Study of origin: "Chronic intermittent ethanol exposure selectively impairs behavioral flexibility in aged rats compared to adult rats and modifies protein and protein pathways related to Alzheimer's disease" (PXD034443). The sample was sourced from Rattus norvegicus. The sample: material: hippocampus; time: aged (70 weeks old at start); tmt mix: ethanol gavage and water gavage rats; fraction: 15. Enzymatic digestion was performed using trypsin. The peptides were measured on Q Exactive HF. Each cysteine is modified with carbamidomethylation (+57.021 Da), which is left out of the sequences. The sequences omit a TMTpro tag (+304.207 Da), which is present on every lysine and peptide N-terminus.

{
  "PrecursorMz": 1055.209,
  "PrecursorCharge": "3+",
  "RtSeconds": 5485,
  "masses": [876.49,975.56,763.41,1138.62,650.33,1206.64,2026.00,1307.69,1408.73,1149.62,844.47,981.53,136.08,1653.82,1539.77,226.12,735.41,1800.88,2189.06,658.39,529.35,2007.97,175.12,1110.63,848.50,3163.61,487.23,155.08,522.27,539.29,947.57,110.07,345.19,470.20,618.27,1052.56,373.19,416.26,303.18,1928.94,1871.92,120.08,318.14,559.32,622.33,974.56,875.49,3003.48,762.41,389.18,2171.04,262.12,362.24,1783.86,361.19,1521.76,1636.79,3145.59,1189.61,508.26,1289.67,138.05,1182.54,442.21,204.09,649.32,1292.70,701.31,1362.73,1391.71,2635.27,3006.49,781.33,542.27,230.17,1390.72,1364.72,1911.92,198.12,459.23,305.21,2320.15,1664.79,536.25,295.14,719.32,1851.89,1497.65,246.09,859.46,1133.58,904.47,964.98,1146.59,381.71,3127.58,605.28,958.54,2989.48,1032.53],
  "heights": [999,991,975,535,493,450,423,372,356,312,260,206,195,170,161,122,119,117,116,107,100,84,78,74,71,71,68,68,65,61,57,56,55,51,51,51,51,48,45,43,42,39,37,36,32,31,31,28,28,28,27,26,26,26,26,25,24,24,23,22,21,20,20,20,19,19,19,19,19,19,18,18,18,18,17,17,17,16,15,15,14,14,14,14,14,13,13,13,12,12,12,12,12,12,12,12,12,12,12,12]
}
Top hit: GCQLLVYPGAFNMTTGPAHWELLQR
Certainty: firm
Mods: only the fixed ones | Formula: C137[13C]7H220N36[15N]2O38S2 | Calculated mass: 3162.6068 Da | Matched intensity: 92% | Bond coverage: 24 of 24 | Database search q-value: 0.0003 | Protein match: Omega-amidase NIT2 (Nit2, Q497B0) | Position in protein: 169-193 | Precursor neutral mass: 3162.605 Da | Stretches of unproven order: none
Explained peaks: 175.12: y1+, 303.18: y2+, 416.26: y3+, 529.35: y4+, 658.39: y5+, 844.47: y6+, 981.53: y7+, 1052.56: y8+, 1149.62: y9+, 1206.64: y10+, 1307.69: y11+, 1408.73: y12+, 1539.77: y13+, 1653.82: y14+, 1800.88: y15+, 1871.92: y16+, 1928.94: y17+, 964.98: y17++, 2026.00: y18+, 2189.06: y19+, 362.24: b1+, 522.27: b2+, 650.33: b3+, 763.41: b4+, 876.49: b5+, 975.56: b6+, 1138.62: b7+, 1292.70: b9+, 2320.15: b19+, 2635.27: b21+, 2989.48: b24+, 1189.61: y10-NH3+, 1289.67: y11-H2O+, 1390.72: y12-H2O+, 1391.71: y12-NH3+, 1521.76: y13-H2O+, 1636.79: y14-NH3+, 1783.86: y15-NH3+, 1911.92: y17-NH3+, 2007.97: y18-H2O+, 2171.04: y19-H2O+, 859.46: b5-NH3+, 958.54: b6-NH3+, 622.33: a3+, 735.41: a4+, 848.50: a5+, 947.57: a6+, 1110.63: a7+, 3163.61: precursor+, 155.08: internal-PG, 226.12: internal-PGA, 246.09: internal-NM, 262.12: internal-FN, 318.14: internal-YPG, 373.19: internal-PGAF, 389.18: internal-YPGA, 487.23: internal-PGAFN, 618.27: internal-PGAFNM, 110.07: H immonium, 120.08: F immonium, 136.08: Y immonium, 305.21: intact tag